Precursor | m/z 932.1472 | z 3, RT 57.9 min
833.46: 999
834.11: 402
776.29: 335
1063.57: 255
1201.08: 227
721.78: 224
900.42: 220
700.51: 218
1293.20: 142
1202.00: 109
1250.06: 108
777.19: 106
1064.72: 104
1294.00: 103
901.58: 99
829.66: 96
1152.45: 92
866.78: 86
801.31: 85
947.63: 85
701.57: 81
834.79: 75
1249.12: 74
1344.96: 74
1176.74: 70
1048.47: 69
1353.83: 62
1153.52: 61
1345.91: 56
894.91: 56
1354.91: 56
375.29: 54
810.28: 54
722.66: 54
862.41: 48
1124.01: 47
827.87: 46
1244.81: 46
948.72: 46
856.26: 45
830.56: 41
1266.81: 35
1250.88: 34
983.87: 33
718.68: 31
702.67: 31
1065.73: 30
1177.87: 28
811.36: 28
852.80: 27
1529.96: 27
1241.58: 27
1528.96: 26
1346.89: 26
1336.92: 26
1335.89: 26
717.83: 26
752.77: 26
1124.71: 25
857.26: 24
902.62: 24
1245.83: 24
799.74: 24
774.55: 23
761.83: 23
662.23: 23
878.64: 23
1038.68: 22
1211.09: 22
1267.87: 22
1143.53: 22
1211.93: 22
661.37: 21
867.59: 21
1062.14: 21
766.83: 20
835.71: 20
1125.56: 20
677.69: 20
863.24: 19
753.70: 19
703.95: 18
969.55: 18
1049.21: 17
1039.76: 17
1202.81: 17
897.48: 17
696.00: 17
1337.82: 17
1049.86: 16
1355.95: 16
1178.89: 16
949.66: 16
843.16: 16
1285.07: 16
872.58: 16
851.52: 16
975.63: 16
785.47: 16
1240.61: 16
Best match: LPSPPGPQELLDSPPALYAEPLDSLR, carrying a sodium ion in place of a proton (+21.982 Da) at an undetermined site, probability 90%
Protein: Docking protein 1 (DOK1, Q99704); Residues: 279-304; Species: Homo sapiens; Precursor neutral mass: 2793.420 Da
Peak annotations: 375.29 (y3) | 700.51 (y6) | 829.66 (y7) | 900.42 (y8) | 1063.57 (y9) | 1176.74 (y10) | 1344.96 (y12) | 721.78 (y13^2+) | 1528.96 (y14) | 1152.45 (y21^2+) | 1201.08 (y22^2+) | 1038.68 (b10) | 1266.81 (b12) | 1353.83 (b13) | 866.78 (b17^2+) | 801.31 (b16-18^2+) | 701.57 (y6 13C) | 830.56 (y7 13C) | 901.58 (y8 13C) | 1039.76 (b10 13C) | 1064.72 (y9 13C) | 1177.87 (y10 13C) | 1267.87 (b12 13C) | 1345.91 (y12 13C) | 1354.91 (b13 13C)

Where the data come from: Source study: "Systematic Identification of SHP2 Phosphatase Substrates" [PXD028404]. Derived from Homo sapiens. Sample details: strain: HEK293 SHP2 knockout; material: cells; genotype: wild-type SHP2; treatment: EGF. Proteins were digested with trypsin. Instrument and fragmentation method: LTQ Orbitrap Velos, CID. The fragment scans are low resolution (about ±0.5 m/z).